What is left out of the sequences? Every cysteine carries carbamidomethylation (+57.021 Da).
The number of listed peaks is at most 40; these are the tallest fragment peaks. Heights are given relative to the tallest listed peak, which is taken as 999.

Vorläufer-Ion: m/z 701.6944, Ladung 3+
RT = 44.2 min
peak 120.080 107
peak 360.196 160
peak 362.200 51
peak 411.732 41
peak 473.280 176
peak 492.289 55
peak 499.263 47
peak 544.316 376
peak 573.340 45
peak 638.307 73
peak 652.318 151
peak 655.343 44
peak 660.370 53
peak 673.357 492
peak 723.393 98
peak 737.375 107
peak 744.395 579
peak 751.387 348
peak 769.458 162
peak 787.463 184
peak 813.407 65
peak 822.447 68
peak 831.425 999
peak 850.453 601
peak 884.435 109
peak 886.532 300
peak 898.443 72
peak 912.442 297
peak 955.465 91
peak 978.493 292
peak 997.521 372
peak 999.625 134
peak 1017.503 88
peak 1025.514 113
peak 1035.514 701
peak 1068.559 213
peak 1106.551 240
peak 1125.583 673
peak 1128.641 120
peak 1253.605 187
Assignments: 360.196 (y3) | 473.280 (y4) | 544.316 (y5) | 673.357 (y6) | 744.395 (y7) | 831.425 (y8) | 978.493 (y9) | 1035.514 (y10) | 1106.551 (y11) | 492.289 (b5) | 652.318 (b6) | 751.387 (b7) | 850.453 (b8) | 997.521 (b9) | 499.263 (b9++) | 1068.559 (b10) | 1125.583 (b11) | 655.343 (y6-H2O) | 1017.503 (y10-H2O) | 723.393 (a7) | 120.080 (imm. F)
Best hit: LGALHCVVFAGFSAEALGQR
Certainty: 0.99
Modifications: only the fixed ones
Calculated monoisotopic mass: 2102.0731 Da
Error: -5.6 ppm
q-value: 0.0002
Residues the ladder does not order: L1-H5, G18-R20

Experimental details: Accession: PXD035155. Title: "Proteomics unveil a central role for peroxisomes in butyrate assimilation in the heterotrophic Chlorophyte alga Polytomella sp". The sample material stems from Polytomella sp. SAG 198.80. Experimental condition: strain: SAG 198.80; material: cells; medium: HAP medium with acetate (1 gC/L); time: exponential growth phase. Digested with trypsin. Data acquired on Q Exactive HF.